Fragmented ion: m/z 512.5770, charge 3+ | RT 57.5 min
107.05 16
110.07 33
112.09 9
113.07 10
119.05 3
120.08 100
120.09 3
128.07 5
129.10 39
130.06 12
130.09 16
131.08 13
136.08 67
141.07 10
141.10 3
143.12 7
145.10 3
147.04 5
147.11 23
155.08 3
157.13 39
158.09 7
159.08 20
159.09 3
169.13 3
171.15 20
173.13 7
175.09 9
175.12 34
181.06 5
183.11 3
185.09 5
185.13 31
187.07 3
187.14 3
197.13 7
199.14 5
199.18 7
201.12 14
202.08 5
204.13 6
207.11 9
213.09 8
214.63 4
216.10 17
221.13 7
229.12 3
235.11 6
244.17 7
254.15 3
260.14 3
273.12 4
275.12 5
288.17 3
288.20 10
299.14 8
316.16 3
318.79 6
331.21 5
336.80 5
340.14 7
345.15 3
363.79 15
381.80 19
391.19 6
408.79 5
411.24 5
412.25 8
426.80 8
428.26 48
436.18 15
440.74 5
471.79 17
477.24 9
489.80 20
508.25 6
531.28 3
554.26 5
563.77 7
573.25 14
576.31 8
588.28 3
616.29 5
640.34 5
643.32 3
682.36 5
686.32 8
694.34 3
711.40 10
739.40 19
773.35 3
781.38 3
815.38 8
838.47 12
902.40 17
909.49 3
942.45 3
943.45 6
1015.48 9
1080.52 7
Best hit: GTFSQLSELHC[+71.0371]DK
P(correct): 99%
Mods: propionamide on C11 | Error: +0.4 ppm | Bonds covered: 8 of 12 | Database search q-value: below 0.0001 | From protein: Hemoglobin subunit delta (HBD, P02042) | Protein positions: 84-96 | Protein's organism: Homo sapiens | Precursor neutral mass: 1534.709 Da | Residues whose order the peaks leave open: G1-T2, F3-Q5, C11-D12
Annotation:
110.07  immonium H
120.08  immonium F
129.10  y1-18
130.09  y1-17
131.08  a2
141.07  b2-18
147.11  y1
159.08  b2
436.18  y3
508.25  y8^2+
563.77  y9-17^2+
573.25  y4
686.32  y5
815.38  y6
902.40  y7
1015.48  y8

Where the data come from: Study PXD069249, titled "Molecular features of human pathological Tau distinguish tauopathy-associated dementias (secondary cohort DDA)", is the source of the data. The sample under study is from Homo sapiens. The sample: material: brain tissue, Brodmann area 39; extract: sarkosyl-insoluble fraction; clinical group: progressive supranuclear palsy. enzyme=trypsin. Instrument: Q Exactive HF (fragmentation by HCD).